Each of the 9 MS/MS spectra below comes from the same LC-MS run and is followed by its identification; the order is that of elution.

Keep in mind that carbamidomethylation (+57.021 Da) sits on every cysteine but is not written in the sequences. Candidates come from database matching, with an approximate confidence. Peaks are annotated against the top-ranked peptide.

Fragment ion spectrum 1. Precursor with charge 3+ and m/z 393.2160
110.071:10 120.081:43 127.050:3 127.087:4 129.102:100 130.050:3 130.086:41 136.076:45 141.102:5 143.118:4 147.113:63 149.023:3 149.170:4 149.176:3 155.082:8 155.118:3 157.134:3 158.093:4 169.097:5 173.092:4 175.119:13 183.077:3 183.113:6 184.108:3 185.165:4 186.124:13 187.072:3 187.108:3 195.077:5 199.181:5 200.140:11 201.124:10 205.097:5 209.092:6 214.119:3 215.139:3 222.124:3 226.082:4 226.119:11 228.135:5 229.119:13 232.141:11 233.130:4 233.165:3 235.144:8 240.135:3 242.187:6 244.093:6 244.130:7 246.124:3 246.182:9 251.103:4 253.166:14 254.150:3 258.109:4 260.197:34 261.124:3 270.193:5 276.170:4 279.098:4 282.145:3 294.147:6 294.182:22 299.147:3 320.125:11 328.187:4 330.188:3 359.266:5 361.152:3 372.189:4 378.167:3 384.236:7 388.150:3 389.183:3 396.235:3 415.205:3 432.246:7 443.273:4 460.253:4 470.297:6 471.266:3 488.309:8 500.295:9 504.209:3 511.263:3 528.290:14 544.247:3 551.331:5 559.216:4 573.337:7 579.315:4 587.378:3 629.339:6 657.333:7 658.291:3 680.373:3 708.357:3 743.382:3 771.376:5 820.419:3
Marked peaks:
m/z 147.113: y1
m/z 294.182: y2
m/z 270.193: b2
m/z 384.236: b3
m/z 471.266: b4
m/z 528.290: b5
m/z 657.333: b6
m/z 771.376: b7
m/z 129.102: y1-H2O
m/z 130.086: y1-NH3
m/z 276.170: y2-H2O
m/z 253.166: b2-NH3
m/z 127.087: b2-NH3++
m/z 184.108: b3-NH3++
m/z 511.263: b5-NH3
m/z 443.273: a4
m/z 500.295: a5
m/z 629.339: a6
m/z 743.382: a7
m/z 415.205: int(RNSG)
m/z 120.081: imm. F
Shortlist:
1. IRNSGENIFK (secure)
Chemical formula: C51H84N16O16
Theoretical neutral mass: 1176.6251 Da
Mass error: +0.9 ppm
Explained intensity: 44%
Taxon: Fusobacterium nucleatum

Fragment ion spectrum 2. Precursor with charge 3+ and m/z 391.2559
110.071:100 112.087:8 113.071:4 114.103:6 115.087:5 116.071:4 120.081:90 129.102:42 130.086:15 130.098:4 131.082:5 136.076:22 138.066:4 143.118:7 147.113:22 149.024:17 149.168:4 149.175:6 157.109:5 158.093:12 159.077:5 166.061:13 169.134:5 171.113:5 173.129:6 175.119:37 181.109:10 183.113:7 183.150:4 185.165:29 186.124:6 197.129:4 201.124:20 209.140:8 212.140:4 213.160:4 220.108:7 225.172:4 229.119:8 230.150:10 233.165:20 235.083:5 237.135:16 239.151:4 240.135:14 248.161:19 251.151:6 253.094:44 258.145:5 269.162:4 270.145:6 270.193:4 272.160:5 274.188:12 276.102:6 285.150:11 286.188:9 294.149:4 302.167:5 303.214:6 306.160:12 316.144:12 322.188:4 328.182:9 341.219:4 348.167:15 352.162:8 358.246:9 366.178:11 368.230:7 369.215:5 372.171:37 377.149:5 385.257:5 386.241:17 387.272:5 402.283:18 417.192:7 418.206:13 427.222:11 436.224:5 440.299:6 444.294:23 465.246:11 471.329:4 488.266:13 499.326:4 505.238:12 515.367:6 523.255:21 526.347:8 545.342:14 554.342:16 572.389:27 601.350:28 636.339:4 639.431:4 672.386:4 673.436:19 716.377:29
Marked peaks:
m/z 147.113: y1
m/z 303.214: y2
m/z 402.283: y3
m/z 515.367: y4
m/z 572.389: y5
m/z 673.436: y6
m/z 186.124: b2
m/z 386.241: b4
m/z 499.326: b5
m/z 129.102: y1-H2O
m/z 130.086: y1-NH3
m/z 286.188: y2-NH3
m/z 269.162: b3-H2O
m/z 270.145: b3-NH3
m/z 368.230: b4-H2O
m/z 369.215: b4-NH3
m/z 358.246: a4
m/z 471.329: a5
m/z 385.257: p-H2O+++
m/z 112.087: imm. R-NH3
Shortlist:
1. KGTVLTGLVRK (probable)
Chemical formula: C52H98N16O14
Theoretical neutral mass: 1170.7448 Da
Mass error: +0.9 ppm
Explained intensity: 19%
Taxon: Fusobacterium nucleatum

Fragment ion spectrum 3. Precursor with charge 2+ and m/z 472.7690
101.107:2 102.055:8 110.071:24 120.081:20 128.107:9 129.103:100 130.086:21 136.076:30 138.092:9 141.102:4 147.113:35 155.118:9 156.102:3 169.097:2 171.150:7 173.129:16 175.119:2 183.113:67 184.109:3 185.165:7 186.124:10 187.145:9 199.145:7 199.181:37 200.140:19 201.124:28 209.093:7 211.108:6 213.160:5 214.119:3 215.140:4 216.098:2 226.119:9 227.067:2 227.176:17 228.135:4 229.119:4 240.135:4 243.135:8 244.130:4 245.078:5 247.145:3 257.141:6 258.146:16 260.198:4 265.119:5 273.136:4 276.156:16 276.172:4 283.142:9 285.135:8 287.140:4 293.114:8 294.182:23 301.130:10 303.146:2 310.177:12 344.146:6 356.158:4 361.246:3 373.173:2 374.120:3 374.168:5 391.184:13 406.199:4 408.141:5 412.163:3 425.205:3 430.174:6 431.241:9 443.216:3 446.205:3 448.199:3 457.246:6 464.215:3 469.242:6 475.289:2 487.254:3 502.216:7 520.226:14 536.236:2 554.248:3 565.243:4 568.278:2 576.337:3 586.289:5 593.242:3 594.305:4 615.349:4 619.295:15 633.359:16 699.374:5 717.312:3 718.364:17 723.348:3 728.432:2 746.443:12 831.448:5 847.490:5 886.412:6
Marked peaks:
m/z 147.113: y1
m/z 276.156: y2
m/z 391.184: y3
m/z 520.226: y4
m/z 619.295: y5
m/z 718.364: y6
m/z 831.448: y7
m/z 227.176: b2
m/z 129.103: y1-H2O
m/z 130.086: y1-NH3
m/z 258.146: y2-H2O
m/z 373.173: y3-H2O
m/z 502.216: y4-H2O
m/z 199.181: a2
m/z 344.146: int(VED)
m/z 374.120: int(EDE)
m/z 443.216: int(VVED)
m/z 101.107: imm. K
m/z 102.055: imm. E
Shortlist:
1. ILVVEDEK (secure)
Chemical formula: C42H73N9O15
Theoretical neutral mass: 943.5226 Da
Mass error: +0.9 ppm
Explained intensity: 36%
Taxon: Fusobacterium nucleatum

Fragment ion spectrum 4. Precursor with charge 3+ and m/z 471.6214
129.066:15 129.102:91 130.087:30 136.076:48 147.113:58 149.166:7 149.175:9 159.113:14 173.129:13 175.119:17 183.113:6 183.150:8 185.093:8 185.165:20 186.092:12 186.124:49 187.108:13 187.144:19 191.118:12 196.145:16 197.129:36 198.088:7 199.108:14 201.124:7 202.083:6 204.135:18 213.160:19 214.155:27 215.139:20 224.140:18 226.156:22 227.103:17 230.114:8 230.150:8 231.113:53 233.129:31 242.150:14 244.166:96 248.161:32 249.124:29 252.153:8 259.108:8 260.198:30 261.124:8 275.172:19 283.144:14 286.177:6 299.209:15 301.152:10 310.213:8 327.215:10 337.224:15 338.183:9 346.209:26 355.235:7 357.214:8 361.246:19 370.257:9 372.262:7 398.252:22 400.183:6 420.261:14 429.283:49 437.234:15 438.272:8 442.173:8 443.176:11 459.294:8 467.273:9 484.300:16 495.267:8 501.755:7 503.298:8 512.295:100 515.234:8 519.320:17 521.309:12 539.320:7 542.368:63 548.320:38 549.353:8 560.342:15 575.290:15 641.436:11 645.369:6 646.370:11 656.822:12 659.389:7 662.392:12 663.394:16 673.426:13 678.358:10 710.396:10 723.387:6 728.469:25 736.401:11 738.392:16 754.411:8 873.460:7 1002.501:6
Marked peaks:
m/z 147.113: y1
m/z 244.166: y2
m/z 372.262: y3
m/z 429.283: y4
m/z 542.368: y5
m/z 641.436: y6
m/z 728.469: y7
m/z 242.150: b2
m/z 355.235: b3
m/z 129.102: y1-H2O
m/z 130.087: y1-NH3
m/z 226.156: y2-H2O
m/z 224.140: b2-H2O
m/z 337.224: b3-H2O
m/z 438.272: b4-H2O
m/z 539.320: b5-H2O
m/z 754.411: b7-H2O
m/z 214.155: a2
m/z 299.209: int(IGK)
m/z 357.214: int(SVIG)
Shortlist:
1. QIITTQSVIGKPK (secure)
Chemical formula: C63H113N17O19
Theoretical neutral mass: 1411.8399 Da
Mass error: +1.8 ppm
Explained intensity: 31%
Taxon: Fusobacterium nucleatum
Likely also present: RAVANPELTIAAGK, charge 3, m/z 470.94; its peaks: y2 204.135, y3 275.172, b3 327.215, y4 346.209, b4 398.252, y5 459.294, b5 512.295, y6 560.342, y7 673.426, b7 738.392

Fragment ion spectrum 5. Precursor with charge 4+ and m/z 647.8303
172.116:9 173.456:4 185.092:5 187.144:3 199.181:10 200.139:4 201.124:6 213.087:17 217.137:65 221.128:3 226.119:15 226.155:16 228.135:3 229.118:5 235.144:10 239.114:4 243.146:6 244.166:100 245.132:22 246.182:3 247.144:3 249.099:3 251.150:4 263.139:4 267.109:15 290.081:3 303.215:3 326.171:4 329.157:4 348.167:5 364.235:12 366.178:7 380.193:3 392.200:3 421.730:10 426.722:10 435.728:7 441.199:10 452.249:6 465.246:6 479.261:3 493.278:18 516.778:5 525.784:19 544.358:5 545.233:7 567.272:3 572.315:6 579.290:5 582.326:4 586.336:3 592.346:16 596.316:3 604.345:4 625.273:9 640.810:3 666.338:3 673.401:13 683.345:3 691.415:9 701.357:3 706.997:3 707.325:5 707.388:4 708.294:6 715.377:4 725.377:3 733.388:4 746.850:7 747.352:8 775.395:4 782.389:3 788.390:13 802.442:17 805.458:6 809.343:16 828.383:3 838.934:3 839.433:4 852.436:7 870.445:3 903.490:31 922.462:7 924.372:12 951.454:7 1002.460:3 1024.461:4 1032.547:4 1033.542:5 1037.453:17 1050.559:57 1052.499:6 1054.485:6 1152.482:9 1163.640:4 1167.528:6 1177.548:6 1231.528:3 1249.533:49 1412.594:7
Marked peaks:
m/z 244.166: y2
m/z 572.315: y5
m/z 701.357: y6
m/z 788.390: y7
m/z 951.454: y8
m/z 1052.499: y9
m/z 1167.528: y10
m/z 640.810: y11++
m/z 746.850: y13++
m/z 828.383: y14++
m/z 364.235: b3
m/z 493.278: b4
m/z 247.144: b4++
m/z 592.346: b5
m/z 691.415: b6
m/z 805.458: b7
m/z 782.389: b20+++
m/z 226.155: y2-H2O
m/z 683.345: y6-H2O
m/z 673.401: b6-H2O
m/z 199.181: a2
m/z 326.171: int(PDL)
m/z 329.157: int(GRD)
m/z 348.167: int(HEV-H2O)
m/z 366.178: int(HEV)
m/z 380.193: int(IHE)
m/z 441.199: int(PDLD)
m/z 465.246: int(HEVV)
m/z 479.261: int(IHEV)
m/z 747.352: y13++ iso1
Shortlist:
1. IIHEVVNKYPDLDTYSEGRDPK (secure)
Chemical formula: C115H178N30O38
Theoretical neutral mass: 2587.2918 Da
Mass error: +0.1 ppm
Explained intensity: 33%
Taxon: Fusobacterium nucleatum
Likely also present: MIFTEEQLRK, charge 2, m/z 647.85; its peaks: b2 245.132, y2 303.215, b3 392.200, y4 544.358, y6 802.442, y7 903.490, y8 1050.559, y9 1163.640

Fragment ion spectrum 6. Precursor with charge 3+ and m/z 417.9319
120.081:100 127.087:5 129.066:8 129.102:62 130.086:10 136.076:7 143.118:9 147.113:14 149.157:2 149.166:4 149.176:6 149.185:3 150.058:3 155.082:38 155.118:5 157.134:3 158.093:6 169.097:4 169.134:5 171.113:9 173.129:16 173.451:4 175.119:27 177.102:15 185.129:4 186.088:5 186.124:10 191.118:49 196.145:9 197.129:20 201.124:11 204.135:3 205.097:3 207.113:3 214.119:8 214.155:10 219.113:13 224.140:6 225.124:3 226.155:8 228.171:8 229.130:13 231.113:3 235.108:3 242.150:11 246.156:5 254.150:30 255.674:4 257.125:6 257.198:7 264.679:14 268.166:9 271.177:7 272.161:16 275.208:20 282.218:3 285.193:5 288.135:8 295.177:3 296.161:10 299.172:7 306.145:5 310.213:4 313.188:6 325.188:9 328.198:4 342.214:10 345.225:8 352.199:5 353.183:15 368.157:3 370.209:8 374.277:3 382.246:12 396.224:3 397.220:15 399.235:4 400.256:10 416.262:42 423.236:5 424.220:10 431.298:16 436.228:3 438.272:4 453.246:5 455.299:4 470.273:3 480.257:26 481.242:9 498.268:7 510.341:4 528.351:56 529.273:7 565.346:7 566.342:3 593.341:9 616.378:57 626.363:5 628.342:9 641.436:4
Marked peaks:
m/z 147.113: y1
m/z 275.208: y2
m/z 374.277: y3
m/z 431.298: y4
m/z 528.351: y5
m/z 264.679: y5++
m/z 641.436: y6
m/z 242.150: b2
m/z 313.188: b3
m/z 370.209: b4
m/z 498.268: b6
m/z 129.102: y1-H2O
m/z 130.086: y1-NH3
m/z 257.198: y2-H2O
m/z 224.140: b2-H2O
m/z 225.124: b2-NH3
m/z 295.177: b3-H2O
m/z 296.161: b3-NH3
m/z 352.199: b4-H2O
m/z 353.183: b4-NH3
m/z 423.236: b5-H2O
m/z 424.220: b5-NH3
m/z 480.257: b6-H2O
m/z 481.242: b6-NH3
m/z 593.341: b7-H2O
m/z 214.155: a2
m/z 285.193: a3
m/z 342.214: a4
m/z 470.273: a6
m/z 186.088: int(GAG)
m/z 254.150: int(PGV)
m/z 257.125: int(AGAG)
m/z 268.166: int(IPG)
m/z 299.172: int(GAGL)
m/z 382.246: int(PGVK)
Shortlist:
1. QLAGAGLIPGVKK (secure)
Chemical formula: C57H102N16O15
Theoretical neutral mass: 1250.7711 Da
Mass error: +2.2 ppm
Explained intensity: 38%
Taxon: Fusobacterium nucleatum

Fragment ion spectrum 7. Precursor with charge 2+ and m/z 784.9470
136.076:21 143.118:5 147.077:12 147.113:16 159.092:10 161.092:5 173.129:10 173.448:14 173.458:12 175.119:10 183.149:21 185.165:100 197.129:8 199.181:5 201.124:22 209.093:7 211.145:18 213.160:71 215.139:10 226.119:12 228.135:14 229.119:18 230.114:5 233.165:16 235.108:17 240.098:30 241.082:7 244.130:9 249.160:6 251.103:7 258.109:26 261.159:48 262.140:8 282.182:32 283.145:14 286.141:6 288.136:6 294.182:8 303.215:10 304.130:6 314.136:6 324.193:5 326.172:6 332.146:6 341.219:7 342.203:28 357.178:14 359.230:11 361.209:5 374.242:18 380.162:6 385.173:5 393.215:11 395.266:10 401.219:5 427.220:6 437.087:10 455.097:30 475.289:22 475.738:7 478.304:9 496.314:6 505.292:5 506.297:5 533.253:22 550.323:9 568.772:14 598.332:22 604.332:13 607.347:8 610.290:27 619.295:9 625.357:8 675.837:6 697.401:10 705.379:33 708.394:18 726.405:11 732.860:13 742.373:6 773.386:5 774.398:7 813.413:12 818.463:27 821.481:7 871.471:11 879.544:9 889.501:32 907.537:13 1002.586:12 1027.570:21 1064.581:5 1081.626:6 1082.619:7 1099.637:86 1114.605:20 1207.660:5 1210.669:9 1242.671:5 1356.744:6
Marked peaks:
m/z 147.113: y1
m/z 261.159: y2
m/z 374.242: y3
m/z 475.289: y4
m/z 604.332: y5
m/z 705.379: y6
m/z 818.463: y7
m/z 889.501: y8
m/z 1002.586: y9
m/z 1099.637: y10
m/z 550.323: y10++
m/z 1356.744: y12
m/z 213.160: b2
m/z 342.203: b3
m/z 244.130: y2-NH3
m/z 401.219: y7-NH3++
m/z 1081.626: y10-H2O
m/z 1082.619: y10-NH3
m/z 1210.669: y11-NH3
m/z 324.193: b3-H2O
m/z 185.165: a2
m/z 282.182: int(PLA)
m/z 314.136: int(TET-H2O)
m/z 332.146: int(TET)
m/z 357.178: int(VEQ)
m/z 395.266: int(PLAL)
m/z 496.314: int(PLALT)
m/z 625.357: int(PLALTE)
Shortlist:
1. IVEQPLALTETLNK (secure)
Chemical formula: C70H121N17O23
Theoretical neutral mass: 1567.8821 Da
Mass error: -1.7 ppm
Explained intensity: 44%
Taxon: Fusobacterium nucleatum

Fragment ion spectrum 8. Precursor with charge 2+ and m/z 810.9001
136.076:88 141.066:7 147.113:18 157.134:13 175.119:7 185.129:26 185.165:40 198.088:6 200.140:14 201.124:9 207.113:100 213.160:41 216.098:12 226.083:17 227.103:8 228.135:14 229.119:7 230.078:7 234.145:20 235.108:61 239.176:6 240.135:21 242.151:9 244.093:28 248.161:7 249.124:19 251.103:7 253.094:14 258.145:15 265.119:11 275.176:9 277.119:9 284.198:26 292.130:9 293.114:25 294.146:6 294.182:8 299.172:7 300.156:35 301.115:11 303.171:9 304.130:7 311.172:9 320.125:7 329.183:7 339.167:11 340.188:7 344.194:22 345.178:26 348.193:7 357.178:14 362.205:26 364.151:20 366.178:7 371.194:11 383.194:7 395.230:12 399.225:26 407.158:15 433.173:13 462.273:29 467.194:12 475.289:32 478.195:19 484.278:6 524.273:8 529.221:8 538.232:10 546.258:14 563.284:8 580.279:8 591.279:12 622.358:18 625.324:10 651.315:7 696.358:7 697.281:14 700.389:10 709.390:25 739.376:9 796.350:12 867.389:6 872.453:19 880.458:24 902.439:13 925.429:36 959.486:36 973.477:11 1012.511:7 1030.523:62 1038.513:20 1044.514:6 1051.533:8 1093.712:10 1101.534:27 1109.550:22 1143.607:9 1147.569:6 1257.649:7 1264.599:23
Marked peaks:
m/z 147.113: y1
m/z 234.145: y2
m/z 362.205: y3
m/z 475.289: y4
m/z 622.358: y5
m/z 709.390: y6
m/z 872.453: y7
m/z 959.486: y8
m/z 1030.523: y9
m/z 1143.607: y10
m/z 1257.649: y11
m/z 235.108: b2
m/z 364.151: b3
m/z 478.195: b4
m/z 591.279: b5
m/z 344.194: y3-H2O
m/z 345.178: y3-NH3
m/z 1012.511: y9-H2O
m/z 207.113: a2
m/z 563.284: a5
m/z 299.172: int(NIA)
m/z 311.172: int(LQS-H2O)
m/z 329.183: int(LQS)
m/z 339.167: int(ENI-H2O)
m/z 348.193: int(SFL)
m/z 357.178: int(ENI)
m/z 407.158: int(YEN)
m/z 136.076: imm. Y
Shortlist:
1. AYENIASYSFLQSK (secure)
Chemical formula: C74H109N17O24
Theoretical neutral mass: 1619.7831 Da
Mass error: +1.5 ppm
Explained intensity: 42%
Taxon: Fusobacterium nucleatum

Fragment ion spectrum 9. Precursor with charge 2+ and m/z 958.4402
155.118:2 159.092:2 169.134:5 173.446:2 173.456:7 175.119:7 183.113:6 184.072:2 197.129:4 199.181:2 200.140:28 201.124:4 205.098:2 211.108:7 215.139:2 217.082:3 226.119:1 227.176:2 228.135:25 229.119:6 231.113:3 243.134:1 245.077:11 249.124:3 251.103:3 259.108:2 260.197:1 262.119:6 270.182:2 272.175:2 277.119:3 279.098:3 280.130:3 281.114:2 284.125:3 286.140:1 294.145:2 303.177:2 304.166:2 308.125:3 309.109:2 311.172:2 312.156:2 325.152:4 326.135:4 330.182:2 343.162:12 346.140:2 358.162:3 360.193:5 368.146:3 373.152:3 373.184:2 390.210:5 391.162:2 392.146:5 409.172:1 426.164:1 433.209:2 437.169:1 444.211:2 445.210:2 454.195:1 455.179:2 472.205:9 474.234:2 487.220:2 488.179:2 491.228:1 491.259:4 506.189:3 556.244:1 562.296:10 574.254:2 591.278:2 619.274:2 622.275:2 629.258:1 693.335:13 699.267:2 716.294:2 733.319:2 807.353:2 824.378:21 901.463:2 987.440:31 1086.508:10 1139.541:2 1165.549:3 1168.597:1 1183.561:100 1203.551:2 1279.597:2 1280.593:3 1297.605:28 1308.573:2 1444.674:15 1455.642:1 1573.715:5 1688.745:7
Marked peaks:
m/z 175.119: y1
m/z 303.177: y3
m/z 390.210: y4
m/z 491.259: y5
m/z 562.296: y6
m/z 693.335: y7
m/z 824.378: y8
m/z 987.440: y9
m/z 1086.508: y10
m/z 1183.561: y11
m/z 1297.605: y12
m/z 1444.674: y13
m/z 1573.715: y14
m/z 1688.745: y15
m/z 228.135: b2
m/z 343.162: b3
m/z 472.205: b4
m/z 619.274: b5
m/z 733.319: b6
m/z 373.184: y4-NH3
m/z 474.234: y5-NH3
m/z 807.353: y8-NH3
m/z 1165.549: y11-H2O
m/z 1279.597: y12-H2O
m/z 211.108: b2-NH3
m/z 325.152: b3-H2O
m/z 326.135: b3-NH3
m/z 454.195: b4-H2O
m/z 455.179: b4-NH3
m/z 716.294: b6-NH3
m/z 200.140: a2
m/z 444.211: a4
m/z 591.278: a5
m/z 169.134: int(PV-CO)
m/z 197.129: int(PV)
m/z 201.124: int(LD-CO)
m/z 217.082: int(DE-CO)
m/z 229.119: int(LD)
m/z 245.077: int(DE)
m/z 249.124: int(EF-CO)
m/z 259.108: int(EF-H2O)
m/z 262.119: int(FN)
m/z 277.119: int(EF)
m/z 311.172: int(NPV)
m/z 358.162: int(LDE)
m/z 360.193: int(PVY)
m/z 373.152: int(EFN-H2O)
m/z 391.162: int(EFN)
m/z 392.146: int(DEF)
m/z 506.189: int(DEFN)
m/z 622.275: int(PVYMM)
m/z 1280.593: y12-H2O iso1
Shortlist:
1. NLDEFNPVYMMATSGAR (secure)
Chemical formula: C82H126N22O27S2
Theoretical neutral mass: 1914.8604 Da
Mass error: +2.8 ppm
Explained intensity: 81%
Taxon: Fusobacterium nucleatum

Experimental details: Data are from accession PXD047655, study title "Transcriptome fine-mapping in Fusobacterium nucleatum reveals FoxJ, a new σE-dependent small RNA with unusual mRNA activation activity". Taxon: Fusobacterium nucleatum subsp. nucleatum ATCC 23726. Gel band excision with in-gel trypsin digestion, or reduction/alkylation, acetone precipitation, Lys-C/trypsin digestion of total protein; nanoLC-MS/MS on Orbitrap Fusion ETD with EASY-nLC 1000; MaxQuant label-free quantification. Recorded for this sample: strain: ATCC 23726; material: cells; genome: NZ_CP028109.1. The protein sample was treated with trypsin for digestion. MS/MS on Orbitrap Fusion, fragmentation by HCD.